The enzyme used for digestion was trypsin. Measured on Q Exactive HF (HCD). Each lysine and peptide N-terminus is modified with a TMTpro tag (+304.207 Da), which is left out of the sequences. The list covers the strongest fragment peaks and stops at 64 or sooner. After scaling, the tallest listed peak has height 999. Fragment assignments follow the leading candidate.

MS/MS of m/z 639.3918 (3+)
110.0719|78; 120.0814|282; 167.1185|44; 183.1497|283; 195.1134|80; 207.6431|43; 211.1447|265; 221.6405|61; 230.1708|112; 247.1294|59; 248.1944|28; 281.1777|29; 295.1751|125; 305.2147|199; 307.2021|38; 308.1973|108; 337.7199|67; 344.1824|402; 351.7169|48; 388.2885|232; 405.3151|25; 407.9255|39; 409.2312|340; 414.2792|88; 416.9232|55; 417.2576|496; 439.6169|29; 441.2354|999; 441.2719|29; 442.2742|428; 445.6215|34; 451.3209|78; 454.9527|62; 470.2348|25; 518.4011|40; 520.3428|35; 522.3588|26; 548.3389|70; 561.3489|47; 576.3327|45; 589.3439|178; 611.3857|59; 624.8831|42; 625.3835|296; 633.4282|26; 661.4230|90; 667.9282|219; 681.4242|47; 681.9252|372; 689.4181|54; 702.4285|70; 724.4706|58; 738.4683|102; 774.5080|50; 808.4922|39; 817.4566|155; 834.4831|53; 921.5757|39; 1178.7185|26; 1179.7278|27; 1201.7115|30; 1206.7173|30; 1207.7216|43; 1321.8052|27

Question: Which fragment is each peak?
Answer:
* 247.13 = y2 +ID
* 344.18 = y3 +P
* 441.24 = y4 +P
* 442.27 = b1 +H
* 221.64 = b1 2+
* 589.34 = b2 +F
* 295.18 = b2 2+
* 702.43 = b3 +I
* 351.72 = b3 2+
* 817.46 = b4 +D
* 409.23 = b4 2+
* 625.38 = b5 2+ +K
* 681.93 = b6 2+ +L
* 738.47 = b7 2+ +L
* 414.28 = a1
* 561.35 = a2
* 167.12 = internal-PP-CO
* 183.15 = internal-LP-CO
* 195.11 = internal-PP
* 211.14 = internal-LP
* 308.20 = internal-LPP
* 520.34 = internal-DK-CO
* 548.34 = internal-DK
* 661.42 = internal-IDK
* 774.51 = internal-IDKL
* 808.49 = internal-FIDK
* 110.07 = imm H
* 120.08 = imm F
* 305.21 = intact tag

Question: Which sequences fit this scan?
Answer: HFIDKLLPPID (99%)

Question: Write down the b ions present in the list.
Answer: b1, b2, b3, b4, b5, b6 and b7.

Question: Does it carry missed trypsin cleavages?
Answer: 1 in total, after K5.

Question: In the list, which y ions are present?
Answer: y2, y3 and y4.